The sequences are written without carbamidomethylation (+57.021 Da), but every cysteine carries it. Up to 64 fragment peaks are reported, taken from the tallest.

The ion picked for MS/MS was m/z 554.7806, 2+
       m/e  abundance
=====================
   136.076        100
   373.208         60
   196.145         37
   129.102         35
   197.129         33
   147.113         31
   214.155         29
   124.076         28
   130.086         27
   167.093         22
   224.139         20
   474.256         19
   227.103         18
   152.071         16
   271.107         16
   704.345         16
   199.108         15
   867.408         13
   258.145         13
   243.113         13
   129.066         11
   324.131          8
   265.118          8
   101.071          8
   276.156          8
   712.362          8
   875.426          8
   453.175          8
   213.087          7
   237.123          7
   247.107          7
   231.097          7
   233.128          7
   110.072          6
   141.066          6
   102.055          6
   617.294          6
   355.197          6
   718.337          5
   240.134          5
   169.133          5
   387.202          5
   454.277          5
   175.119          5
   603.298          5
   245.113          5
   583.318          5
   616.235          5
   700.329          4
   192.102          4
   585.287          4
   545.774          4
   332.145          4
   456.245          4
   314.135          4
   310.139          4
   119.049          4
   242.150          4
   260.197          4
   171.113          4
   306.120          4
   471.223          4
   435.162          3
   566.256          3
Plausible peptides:
1) QLYTETPEK, 0.99
Modified residues: none
Calculated mass: 1107.5448 Da
Precursor mass error: +1.7 ppm
Share of listed intensity explained: 63%
Cleavages seen: 7 of 8
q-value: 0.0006
Precursor neutral mass: 1107.547 Da
Termini: one end was not made by the enzyme
Residues the ladder does not order: Q1-L2
Annotation:
- y1, 147.113
- y2, 276.156
- y3, 373.208
- y4, 474.256
- y5, 603.298
- y6, 704.345
- y7, 867.408
- b2, 242.150
- y1-H2O, 129.102
- y1-NH3, 130.086
- y2-H2O, 258.145
- y3-H2O, 355.197
- y4-H2O, 456.245
- y5-H2O, 585.287
- b2-H2O, 224.139
- b3-H2O, 387.202
- b5-H2O, 617.294
- b6-H2O, 718.337
- a1, 101.071
- a2, 214.155
- p-H2O(2+), 545.774
- int TP-CO, 171.113
- int TP, 199.108
- int TE-H2O, 213.087
- int PE, 227.103
- int TE, 231.097
- int YT-CO, 237.123
- int YT-H2O, 247.107
- int YT, 265.118
- int TET-H2O, 314.135
- int TET, 332.145
- Imm-E, 102.055
- Imm-Y, 136.076

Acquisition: Organism: Rattus norvegicus. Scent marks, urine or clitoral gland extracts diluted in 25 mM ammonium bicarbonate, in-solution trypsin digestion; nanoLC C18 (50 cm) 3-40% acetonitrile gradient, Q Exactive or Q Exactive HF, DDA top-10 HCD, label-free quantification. Experimental condition: method: nanoLC-MS/MS, data-dependent acquisition, label-free. The peptides come from proteins digested with trypsin.